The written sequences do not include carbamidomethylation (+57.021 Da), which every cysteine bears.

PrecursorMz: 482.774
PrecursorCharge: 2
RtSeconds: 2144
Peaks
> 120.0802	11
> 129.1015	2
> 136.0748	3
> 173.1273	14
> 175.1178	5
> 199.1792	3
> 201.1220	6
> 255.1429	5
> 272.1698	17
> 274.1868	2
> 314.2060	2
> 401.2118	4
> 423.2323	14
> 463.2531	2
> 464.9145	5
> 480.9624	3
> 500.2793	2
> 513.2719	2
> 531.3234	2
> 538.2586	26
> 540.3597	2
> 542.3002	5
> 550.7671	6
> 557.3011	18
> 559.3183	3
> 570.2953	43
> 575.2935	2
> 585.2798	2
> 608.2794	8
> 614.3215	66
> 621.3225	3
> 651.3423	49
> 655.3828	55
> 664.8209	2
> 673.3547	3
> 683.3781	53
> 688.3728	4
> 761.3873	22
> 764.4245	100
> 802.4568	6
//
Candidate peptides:
1) SILLDTFR - 0.99
Theoretical neutral mass: 963.5389 Da
Explained intensity: 39%
Cleavages seen: 5 of 7
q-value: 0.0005
Neutral mass: 963.533 Da
Matched peaks: imm(F) 120.0802 | a2 173.1273 | y1 175.1178 | b2 201.1220 | b3 314.2060 | y3 423.2323 | y4 538.2586 | y5 651.3423 | y6 764.4245

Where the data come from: Species of origin: Polytomella sp. SAG 198.80. Digestion protease: trypsin. These spectra were measured on Q Exactive HF.